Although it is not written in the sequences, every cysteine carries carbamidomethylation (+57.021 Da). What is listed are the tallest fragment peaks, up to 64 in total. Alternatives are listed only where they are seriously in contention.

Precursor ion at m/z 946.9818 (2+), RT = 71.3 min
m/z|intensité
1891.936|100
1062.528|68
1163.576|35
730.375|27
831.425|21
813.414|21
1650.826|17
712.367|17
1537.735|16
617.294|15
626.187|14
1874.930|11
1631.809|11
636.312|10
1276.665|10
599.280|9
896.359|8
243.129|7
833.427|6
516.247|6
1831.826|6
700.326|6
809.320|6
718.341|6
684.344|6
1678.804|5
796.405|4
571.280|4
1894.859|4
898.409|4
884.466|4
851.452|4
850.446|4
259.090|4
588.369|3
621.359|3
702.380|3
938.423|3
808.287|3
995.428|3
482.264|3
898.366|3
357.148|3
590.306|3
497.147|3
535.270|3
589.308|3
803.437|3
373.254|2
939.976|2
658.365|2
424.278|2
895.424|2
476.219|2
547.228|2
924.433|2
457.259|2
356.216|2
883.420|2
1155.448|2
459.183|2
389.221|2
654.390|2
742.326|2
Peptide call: LEICTLTPDTLTSDSVK (50%); IEICTLTPDTLTSDSVK (50%)
Leucine and isoleucine cannot be told apart here.
Measured neutral mass: 1891.949 Da
Fragment matches (first sequence): y5 (535.270); y6 (636.312); y8 (850.446); y10 (1062.528); y11 (1163.576); y12 (1276.665); y14 (1537.735); y15 (1650.826); b3 (356.216); b4 (516.247); b5 (617.294); b6 (730.375); b7 (831.425); y8-NH3 (833.427); b5-H2O (599.280); b6-H2O (712.367); b7-H2O (813.414); a6 (702.380); int. CTLT (476.219); y8+i (851.452)

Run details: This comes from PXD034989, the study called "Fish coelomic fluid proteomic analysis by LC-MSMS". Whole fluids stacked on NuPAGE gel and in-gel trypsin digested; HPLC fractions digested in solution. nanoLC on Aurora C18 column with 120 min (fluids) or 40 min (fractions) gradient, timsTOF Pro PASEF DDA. The enzyme used for digestion was trypsin. The instrument in this experiment was timsTOF Pro.